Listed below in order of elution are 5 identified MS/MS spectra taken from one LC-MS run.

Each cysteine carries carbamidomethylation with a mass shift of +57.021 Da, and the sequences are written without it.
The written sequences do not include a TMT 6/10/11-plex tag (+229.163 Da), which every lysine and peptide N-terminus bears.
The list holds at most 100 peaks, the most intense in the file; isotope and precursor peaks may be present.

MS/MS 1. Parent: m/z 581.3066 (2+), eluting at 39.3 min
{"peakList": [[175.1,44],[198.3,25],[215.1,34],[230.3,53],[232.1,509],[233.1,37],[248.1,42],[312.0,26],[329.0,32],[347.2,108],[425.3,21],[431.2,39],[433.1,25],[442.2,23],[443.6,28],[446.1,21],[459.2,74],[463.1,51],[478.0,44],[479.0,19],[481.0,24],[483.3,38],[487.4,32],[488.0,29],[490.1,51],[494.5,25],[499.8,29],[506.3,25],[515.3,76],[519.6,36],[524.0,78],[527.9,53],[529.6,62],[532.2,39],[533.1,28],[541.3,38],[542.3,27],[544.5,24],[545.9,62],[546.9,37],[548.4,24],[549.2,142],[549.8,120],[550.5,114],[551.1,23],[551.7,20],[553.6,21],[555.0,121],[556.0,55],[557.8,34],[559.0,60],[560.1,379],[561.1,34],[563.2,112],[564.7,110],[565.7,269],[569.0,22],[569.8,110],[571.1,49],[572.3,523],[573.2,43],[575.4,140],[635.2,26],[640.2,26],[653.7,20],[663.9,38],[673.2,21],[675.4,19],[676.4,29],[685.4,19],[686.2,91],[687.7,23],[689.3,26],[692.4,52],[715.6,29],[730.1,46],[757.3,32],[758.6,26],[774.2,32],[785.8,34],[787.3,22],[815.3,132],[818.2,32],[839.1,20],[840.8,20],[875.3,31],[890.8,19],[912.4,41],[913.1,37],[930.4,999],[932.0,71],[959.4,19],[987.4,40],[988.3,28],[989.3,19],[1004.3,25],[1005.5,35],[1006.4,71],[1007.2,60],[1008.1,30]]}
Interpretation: GTALNQ(+0.98)DGR
Posterior probability: 90%
Lower-ranked matches: GTALN(+0.98)QDGR - 5%
Same sequence; the site is what is uncertain.
PTMs: deamidation on Q6 | Monoisotopic mass: 1160.5989 Da | Error: -0.2 ppm | Explained intensity: 30% | Protein: Narbonolide/10-deoxymethynolide synthase PikA1 (PAPYR_8948, A0ABQ8U9J5)
Fragment assignments, taking the likeliest candidate: {"175.1": "y1", "215.1": "y2-17", "232.1": "y2", "347.2": "y3", "431.2": "a3", "685.4": "y6-18", "686.2": "y6-17 or b5", "757.3": "y7-17", "815.3": "b6", "875.3": "y8", "930.4": "b7", "987.4": "b8", "988.3": "b8+i"}

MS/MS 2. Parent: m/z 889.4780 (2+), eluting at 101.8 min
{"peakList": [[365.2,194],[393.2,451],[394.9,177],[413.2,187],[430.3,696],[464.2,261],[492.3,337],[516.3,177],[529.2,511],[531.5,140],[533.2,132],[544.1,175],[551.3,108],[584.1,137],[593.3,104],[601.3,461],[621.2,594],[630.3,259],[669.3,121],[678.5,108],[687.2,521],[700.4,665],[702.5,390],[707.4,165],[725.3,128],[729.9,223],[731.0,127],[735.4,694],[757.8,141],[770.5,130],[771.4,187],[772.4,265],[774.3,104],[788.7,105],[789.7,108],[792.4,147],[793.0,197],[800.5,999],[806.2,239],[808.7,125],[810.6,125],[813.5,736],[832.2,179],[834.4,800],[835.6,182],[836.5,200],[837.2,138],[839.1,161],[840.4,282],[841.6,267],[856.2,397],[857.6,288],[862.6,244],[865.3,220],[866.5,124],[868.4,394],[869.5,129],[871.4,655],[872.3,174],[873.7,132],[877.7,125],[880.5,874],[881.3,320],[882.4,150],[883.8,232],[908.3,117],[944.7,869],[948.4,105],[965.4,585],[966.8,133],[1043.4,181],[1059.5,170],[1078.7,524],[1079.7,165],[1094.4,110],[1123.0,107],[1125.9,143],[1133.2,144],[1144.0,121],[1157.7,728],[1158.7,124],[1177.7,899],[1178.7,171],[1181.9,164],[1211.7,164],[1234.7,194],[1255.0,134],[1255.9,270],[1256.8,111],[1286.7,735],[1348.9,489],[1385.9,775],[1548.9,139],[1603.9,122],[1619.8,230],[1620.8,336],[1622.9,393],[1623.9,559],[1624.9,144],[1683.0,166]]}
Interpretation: YVENVMLVGNPSAR
Posterior probability: 99%
PTMs: only the fixed ones | Monoisotopic mass: 1776.9395 Da | Error: +1.1 ppm | Explained intensity: 48% | Protein: DNA-directed RNA polymerase (PAPYR_10498, A0ABQ8U5V8)
Fragment assignments: {"365.2": "a1", "393.2": "b1", "413.2": "y4-17", "430.3": "y4", "492.3": "b2", "544.1": "y5", "593.3": "a3", "601.3": "y6", "621.2": "b3", "700.4": "y7", "707.4": "a4", "735.4": "b4", "813.5": "y8", "834.4": "b5", "880.5": "precursor-18^2", "944.7": "y9", "948.4": "b6-17", "965.4": "b6", "1043.4": "y10", "1078.7": "b7", "1079.7": "b7+i", "1157.7": "y11", "1158.7": "y11+i", "1177.7": "b8", "1178.7": "b8+i", "1234.7": "b9", "1286.7": "y12", "1348.9": "b10", "1385.9": "y13", "1603.9": "b13"}

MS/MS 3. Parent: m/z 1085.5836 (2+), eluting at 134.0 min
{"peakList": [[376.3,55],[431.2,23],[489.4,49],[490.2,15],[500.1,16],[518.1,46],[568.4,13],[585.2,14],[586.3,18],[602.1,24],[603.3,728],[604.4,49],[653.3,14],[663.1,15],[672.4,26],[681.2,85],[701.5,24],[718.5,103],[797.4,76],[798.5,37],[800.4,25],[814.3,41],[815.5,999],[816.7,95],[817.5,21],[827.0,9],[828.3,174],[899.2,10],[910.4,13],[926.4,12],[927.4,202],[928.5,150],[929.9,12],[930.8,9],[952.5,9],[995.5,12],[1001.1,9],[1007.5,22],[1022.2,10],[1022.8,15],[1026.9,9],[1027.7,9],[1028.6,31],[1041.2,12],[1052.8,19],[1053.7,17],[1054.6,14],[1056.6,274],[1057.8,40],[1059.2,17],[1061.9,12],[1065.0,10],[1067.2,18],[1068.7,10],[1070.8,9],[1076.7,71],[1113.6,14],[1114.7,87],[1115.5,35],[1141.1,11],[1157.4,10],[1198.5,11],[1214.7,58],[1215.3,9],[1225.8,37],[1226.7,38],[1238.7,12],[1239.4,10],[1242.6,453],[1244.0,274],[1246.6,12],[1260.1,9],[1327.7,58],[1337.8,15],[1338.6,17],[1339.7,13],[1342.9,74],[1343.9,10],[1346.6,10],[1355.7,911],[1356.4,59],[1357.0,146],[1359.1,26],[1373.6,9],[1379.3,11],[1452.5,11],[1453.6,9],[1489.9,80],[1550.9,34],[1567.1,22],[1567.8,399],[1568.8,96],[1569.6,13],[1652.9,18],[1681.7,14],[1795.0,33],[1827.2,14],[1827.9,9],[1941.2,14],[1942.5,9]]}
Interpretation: NSSYFVEWIPN(+0.98)NIK
Posterior probability: 90%
Lower-ranked matches: NSSYFVEWIPNN(+0.98)IK - 10%
Same sequence; the site is what is uncertain.
PTMs: deamidation on N11 | Monoisotopic mass: 2169.1512 Da | Error: +0.7 ppm | Explained intensity: 80%
Fragment assignments, taking the likeliest candidate: {"376.3": "y1", "431.2": "b2", "489.4": "y2", "490.2": "y2+i", "518.1": "b3", "603.3": "y3", "604.4": "y3+i", "681.2": "b4", "701.5": "y4-17", "718.5": "y4", "797.4": "y5-18", "800.4": "a5", "815.5": "y5", "828.3": "b5", "927.4": "b6", "1028.6": "a7", "1056.6": "b7", "1076.7": "precursor-18^2", "1114.7": "y7", "1115.5": "y7+i", "1214.7": "a8", "1226.7": "y8-17", "1242.6": "b8", "1244.0": "y8", "1327.7": "a9", "1342.9": "y9", "1343.9": "y9+i", "1355.7": "b9", "1489.9": "y10", "1550.9": "b11-17", "1567.8": "b11", "1568.8": "b11+i", "1795.0": "b13"}

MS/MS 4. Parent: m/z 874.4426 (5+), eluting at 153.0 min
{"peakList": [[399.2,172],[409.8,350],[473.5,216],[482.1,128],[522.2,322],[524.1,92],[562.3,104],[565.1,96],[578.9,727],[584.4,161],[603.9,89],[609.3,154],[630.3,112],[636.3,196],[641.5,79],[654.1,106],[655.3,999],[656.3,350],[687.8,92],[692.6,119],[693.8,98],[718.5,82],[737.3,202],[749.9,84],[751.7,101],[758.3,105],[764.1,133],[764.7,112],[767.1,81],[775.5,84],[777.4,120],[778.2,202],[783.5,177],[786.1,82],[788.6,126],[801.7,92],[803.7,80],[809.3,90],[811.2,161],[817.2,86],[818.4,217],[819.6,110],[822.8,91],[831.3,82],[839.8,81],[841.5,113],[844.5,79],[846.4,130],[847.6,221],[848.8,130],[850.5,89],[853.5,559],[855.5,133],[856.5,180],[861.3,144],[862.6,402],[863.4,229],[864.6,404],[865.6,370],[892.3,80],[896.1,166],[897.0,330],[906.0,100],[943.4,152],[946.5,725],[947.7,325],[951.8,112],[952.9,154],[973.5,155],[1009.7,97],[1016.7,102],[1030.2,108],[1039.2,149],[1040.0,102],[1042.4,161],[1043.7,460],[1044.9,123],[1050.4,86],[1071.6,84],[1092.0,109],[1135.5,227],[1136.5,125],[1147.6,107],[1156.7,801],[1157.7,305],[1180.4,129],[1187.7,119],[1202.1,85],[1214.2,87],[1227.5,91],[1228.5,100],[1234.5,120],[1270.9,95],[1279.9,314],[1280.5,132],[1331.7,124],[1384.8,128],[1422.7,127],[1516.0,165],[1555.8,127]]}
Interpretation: SAPVAYQPIPTAEPSAPPMGVPAEYTPSPSSYNQPQVQAL via the M+1 peak
Posterior probability: 90%
PTMs: only the fixed ones | Monoisotopic mass: 4366.1670 Da | Explained intensity: 33% | Protein: Solute carrier family 35 member F6 (PAPYR_10365, A0ABQ8U679)
Fragment assignments: {"409.8": "b6^2", "578.9": "b9^2", "584.4": "b4", "655.3": "y6", "656.3": "y6+i", "783.5": "y7", "818.4": "b6", "819.6": "b6+i", "946.5": "b7", "947.7": "b7+i", "1043.7": "b8", "1147.6": "y10", "1156.7": "b9", "1157.7": "b9+i", "1234.5": "y11", "1331.7": "y12"}

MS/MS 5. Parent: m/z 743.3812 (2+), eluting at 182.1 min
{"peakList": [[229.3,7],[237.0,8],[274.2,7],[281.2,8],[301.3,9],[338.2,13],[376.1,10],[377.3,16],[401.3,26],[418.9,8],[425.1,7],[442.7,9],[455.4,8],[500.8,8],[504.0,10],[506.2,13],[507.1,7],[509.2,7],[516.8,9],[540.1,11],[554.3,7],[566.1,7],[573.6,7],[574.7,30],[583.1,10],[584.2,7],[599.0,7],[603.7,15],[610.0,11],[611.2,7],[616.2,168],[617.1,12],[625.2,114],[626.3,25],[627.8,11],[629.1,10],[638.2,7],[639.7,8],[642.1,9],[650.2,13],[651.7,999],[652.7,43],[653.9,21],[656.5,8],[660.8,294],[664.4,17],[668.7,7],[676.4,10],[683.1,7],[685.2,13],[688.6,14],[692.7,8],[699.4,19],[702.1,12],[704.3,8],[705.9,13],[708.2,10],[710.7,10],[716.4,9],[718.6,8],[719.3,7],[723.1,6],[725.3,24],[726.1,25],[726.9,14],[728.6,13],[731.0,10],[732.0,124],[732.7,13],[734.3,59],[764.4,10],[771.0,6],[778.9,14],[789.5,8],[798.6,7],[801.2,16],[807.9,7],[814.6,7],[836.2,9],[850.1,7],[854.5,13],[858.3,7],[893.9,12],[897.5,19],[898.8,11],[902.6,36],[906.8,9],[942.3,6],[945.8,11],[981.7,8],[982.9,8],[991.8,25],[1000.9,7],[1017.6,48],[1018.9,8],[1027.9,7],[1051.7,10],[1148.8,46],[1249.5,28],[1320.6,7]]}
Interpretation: MVLDLTDMTAF
Posterior probability: 90%
PTMs: only the fixed ones | Monoisotopic mass: 1484.7458 Da | Error: +1.4 ppm | Explained intensity: 7% | Protein: Tubby protein (PAPYR_6549, A0ABQ8UF63)
Fragment assignments: {"734.3": "precursor-18^2", "902.6": "b6", "1017.6": "b7", "1148.8": "b8", "1249.5": "b9"}

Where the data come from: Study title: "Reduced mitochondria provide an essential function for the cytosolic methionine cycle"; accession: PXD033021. Organism(s): Paratrimastix pyriformis. The study maps the subcellular proteome of the free-living anaerobic flagellate Paratrimastix pyriformis, which has reduced mitochondria, using LOPIT. Differential centrifugation fractions were TMT-labelled, pooled into one multiplex and split into high-pH reversed-phase fractions, to assign proteins to organelles including those of one-carbon folate metabolism. The sample: material: cells; tmt channels: differential centrifugation subcellular fractions (LOPIT). Peptides were generated by digestion with trypsin. Instrument used: Orbitrap Fusion. Fragmentation used: CID. Fragment tolerance: 0.5 m/z.